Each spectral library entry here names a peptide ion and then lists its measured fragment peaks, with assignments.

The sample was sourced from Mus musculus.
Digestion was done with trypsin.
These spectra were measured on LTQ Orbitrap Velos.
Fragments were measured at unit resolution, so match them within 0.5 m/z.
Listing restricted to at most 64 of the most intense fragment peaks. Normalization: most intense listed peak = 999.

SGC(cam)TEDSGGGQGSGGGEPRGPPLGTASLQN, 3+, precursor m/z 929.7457
622.5 -- 99
645.8 -- 170
654.6 -- 578 (y13++)
690.5 -- 149 (y7)
747.4 -- 143 (y15++)
776.5 -- 122
799.6 -- 171
801.9 -- 198
804.4 -- 130 (y17++)
805.4 -- 99
820.5 -- 187
837.2 -- 491
842.8 -- 151
847.9 -- 135 (y18++)
859.3 -- 176
866.0 -- 114
876.4 -- 169 (y19++)
877.2 -- 101
880.0 -- 434
880.7 -- 125
883.0 -- 117
884.2 -- 105
886.1 -- 396
887.6 -- 259
894.5 -- 108
895.4 -- 108
896.5 -- 258
908.6 -- 238
911.4 -- 194
912.4 -- 588
913.5 -- 779
917.9 -- 787
918.6 -- 324
962.8 -- 102
981.5 -- 168
982.2 -- 207
997.5 -- 140 (y10 or y22++)
1002.4 -- 211
1040.8 -- 179
1049.7 -- 641 (b23++)
1060.9 -- 133
1075.4 -- 109 (b12-H2O)
1078.0 -- 174 (b24++)
1079.0 -- 127
1093.9 -- 151
1096.0 -- 118
1127.3 -- 163 (y25++)
1128.5 -- 261 (b25++)
1129.2 -- 116
1152.4 -- 179
1155.4 -- 254
1164.3 -- 948 (b26++)
1178.4 -- 122
1198.9 -- 360
1207.9 -- 236 (b27++)
1255.4 -- 515
1264.4 -- 999 (b28++)
1288.3 -- 201
1307.8 -- 104 (y13)
1319.5 -- 164
1328.1 -- 286 (b29++)
1328.8 -- 498
1480.6 -- 344 (b17)
1481.7 -- 176 (b17 isotope)
Confidence in the match: confident, 99%